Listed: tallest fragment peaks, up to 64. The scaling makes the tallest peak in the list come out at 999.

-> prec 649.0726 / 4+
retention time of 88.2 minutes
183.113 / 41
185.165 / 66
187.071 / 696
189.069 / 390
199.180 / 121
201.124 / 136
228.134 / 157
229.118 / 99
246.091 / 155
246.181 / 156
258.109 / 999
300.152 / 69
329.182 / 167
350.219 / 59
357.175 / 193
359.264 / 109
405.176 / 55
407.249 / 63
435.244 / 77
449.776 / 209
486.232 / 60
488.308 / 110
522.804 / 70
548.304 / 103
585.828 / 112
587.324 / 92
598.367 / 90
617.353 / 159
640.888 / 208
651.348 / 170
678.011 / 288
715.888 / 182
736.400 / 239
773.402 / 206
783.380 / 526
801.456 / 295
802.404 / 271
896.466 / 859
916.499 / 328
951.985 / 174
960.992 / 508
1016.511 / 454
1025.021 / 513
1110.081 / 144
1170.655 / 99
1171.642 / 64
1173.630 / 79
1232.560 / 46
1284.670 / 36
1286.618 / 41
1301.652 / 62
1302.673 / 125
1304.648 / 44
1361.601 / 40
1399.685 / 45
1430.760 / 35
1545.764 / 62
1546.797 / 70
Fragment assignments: internal GE 187.071, b(2) 189.069, internal VQ 228.134, b(3) 246.091, y(2) 246.181, internal QE 258.109, internal EAV 300.152, internal VQE 357.175, y(3) 359.264, internal QEF 405.176, y(4) 488.308, y(9)(2+) 522.804, y(10)(2+) 587.324, y(5) 617.353, y(12)(2+) 715.888, y(13)(2+) 773.402, b(21)(3+) 783.380, y(7) 801.456, y(21)(3+) 802.404, y(15)(2+) 896.466, y(8) 916.499, y(16)-H2O(2+) 951.985, y(16)(2+) 960.992, y(17)-NH3(2+) 1016.511, y(17)(2+) 1025.021, y(19)(2+) 1110.081, y(10) 1173.630, y(11)-H2O 1284.670, y(11) 1302.673, y(12) 1430.760
Possible identities:
- GMGEAVQEFVDKEEKDAIEELVK (near certain)
Modified residues: none; Matched intensity: 74%; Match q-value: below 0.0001; Protein match: Double-strand break repair protein MRE11 (Mre11, Q61216); Taxon: Mus musculus; Stretches of unproven order: G1-M2, A5-V6, F9-V10, A17-I18, V22-K23

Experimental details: Sample species: Mus musculus. The sample: material: nuclear extract; extract: GFP-trap immunoprecipitate. Protein cleavage by trypsin. The instrument in this experiment was Q Exactive HF-X; ions were fragmented by HCD.